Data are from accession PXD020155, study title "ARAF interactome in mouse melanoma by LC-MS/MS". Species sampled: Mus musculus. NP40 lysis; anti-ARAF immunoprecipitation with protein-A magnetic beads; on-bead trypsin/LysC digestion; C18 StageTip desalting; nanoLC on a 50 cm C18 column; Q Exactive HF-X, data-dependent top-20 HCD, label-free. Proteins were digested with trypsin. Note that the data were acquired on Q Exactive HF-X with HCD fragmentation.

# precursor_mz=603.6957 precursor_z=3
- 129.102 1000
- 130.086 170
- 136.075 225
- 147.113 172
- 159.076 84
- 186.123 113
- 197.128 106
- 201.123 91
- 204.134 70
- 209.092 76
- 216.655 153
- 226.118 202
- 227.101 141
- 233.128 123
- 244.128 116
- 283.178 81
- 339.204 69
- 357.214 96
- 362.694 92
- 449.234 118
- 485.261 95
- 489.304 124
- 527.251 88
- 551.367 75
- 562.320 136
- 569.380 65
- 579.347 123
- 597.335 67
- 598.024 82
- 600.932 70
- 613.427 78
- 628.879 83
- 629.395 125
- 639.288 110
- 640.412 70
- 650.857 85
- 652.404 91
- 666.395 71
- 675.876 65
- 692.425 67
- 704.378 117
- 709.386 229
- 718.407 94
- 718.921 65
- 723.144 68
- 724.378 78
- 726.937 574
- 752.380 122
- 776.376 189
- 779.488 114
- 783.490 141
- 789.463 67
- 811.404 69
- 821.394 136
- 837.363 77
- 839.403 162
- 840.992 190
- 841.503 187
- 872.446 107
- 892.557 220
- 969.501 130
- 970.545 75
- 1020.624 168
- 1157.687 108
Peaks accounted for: 129.10 (y1-H2O), 726.94 (y12++), 136.08 (Imm-Y), 892.56 (y7), 226.12 (b2-H2O), 840.99 (y14++), 147.11 (y1), 130.09 (y1-NH3), 1020.62 (y8), 227.10 (b2-NH3), 783.49 (y13++), 579.35 (y9++), 244.13 (b2), 779.49 (y6), 1157.69 (y9), 357.21 (b3), 652.40 (b6), 628.88 (y10++), 598.02 (parent-NH3+++), 666.40 (y5), 339.20 (b3-H2O), 789.46 (b7)
Top hit: KDIPVVHQLLSRYLK
ID confidence: very strong
Competing matches: n/a
Formula: C84H141N23O21
Calculated monoisotopic mass: 1808.0672 Da
Precursor mass error: -1.1 ppm
Matched intensity: 49%
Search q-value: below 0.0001
Protein match: Glycylpeptide N-tetradecanoyltransferase 1 (Nmt1, O70310)
Species: Mus musculus
Precursor neutral mass: 1808.065 Da
Residues whose order the peaks leave open: P4-V5, S11-L14